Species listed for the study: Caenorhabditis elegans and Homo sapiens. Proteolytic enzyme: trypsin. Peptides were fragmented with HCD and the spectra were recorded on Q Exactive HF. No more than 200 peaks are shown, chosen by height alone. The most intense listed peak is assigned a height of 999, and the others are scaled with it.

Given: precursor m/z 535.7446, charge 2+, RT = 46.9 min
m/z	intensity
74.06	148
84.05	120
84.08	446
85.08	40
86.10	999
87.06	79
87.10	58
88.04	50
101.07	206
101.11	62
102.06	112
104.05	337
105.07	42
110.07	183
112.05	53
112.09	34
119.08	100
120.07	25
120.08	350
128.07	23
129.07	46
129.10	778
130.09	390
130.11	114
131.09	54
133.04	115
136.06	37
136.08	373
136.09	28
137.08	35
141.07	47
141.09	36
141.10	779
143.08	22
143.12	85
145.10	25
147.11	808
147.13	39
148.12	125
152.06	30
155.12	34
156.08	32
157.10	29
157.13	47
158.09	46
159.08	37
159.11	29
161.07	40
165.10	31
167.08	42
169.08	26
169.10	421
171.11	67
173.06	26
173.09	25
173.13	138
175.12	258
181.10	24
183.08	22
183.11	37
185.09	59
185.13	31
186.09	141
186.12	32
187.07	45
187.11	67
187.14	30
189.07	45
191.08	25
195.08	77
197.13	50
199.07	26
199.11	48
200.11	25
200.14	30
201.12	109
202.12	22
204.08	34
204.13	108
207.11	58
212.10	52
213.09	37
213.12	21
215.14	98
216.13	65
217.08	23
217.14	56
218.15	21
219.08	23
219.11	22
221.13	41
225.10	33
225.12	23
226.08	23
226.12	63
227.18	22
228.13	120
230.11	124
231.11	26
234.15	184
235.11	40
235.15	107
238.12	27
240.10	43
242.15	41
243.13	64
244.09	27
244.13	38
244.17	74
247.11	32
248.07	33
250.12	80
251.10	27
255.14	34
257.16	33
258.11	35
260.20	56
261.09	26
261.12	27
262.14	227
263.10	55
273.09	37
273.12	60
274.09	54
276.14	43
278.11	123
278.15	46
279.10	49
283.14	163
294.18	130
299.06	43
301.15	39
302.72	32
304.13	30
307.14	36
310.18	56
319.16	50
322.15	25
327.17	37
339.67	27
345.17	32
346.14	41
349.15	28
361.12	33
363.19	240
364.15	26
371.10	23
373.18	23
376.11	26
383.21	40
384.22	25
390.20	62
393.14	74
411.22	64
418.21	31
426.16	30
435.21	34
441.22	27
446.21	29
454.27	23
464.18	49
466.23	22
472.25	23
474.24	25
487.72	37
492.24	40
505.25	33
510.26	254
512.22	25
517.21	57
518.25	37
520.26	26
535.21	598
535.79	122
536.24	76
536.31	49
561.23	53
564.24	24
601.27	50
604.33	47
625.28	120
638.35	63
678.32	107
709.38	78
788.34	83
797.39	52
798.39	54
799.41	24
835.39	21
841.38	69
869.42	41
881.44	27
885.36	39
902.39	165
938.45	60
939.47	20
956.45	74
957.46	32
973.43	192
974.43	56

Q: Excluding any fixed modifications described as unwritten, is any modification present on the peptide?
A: The answer is no.

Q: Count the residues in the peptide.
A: Residues: 9.

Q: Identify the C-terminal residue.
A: K (lysine).

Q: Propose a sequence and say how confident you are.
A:
  PANYDFTDK, probability 99%

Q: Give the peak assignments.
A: 147.11 y1; 262.14 y2; 363.19 y3; 510.26 y4; 625.28 y5; 788.34 y6; 902.39 y7; 973.43 y8; 169.10 b2; 283.14 b3; 446.21 b4; 561.23 b5; 129.10 y1-H2O; 130.09 y1-NH3; 244.13 y2-H2O; 345.17 y3-H2O; 492.24 y4-H2O; 885.36 y7-NH3; 141.10 a2; 255.14 a3; 346.14 DFT-H2O internal; 349.15 ANY internal; 364.15 DFT internal; 393.14 NYD internal; 464.18 ANYD internal; 74.06 imm. T; 84.08 imm. K-NH3; 87.06 imm. N; 88.04 imm. D; 101.11 imm. K; 120.08 imm. F; 136.08 imm. Y; 85.08 imm. K-NH3 iso1; 130.11 y1-H2O iso1; 131.09 y1-NH3 iso1; 137.08 imm. Y iso1; 148.12 y1 iso1; 974.43 y8 iso1

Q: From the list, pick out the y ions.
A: y1, y2, y3, y4, y5, y6, y7 and y8.

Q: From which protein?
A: L-xylulose reductase (dhs-21, Q21929, Caenorhabditis elegans), residues 2 to 10.

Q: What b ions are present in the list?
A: b2, b3, b4 and b5.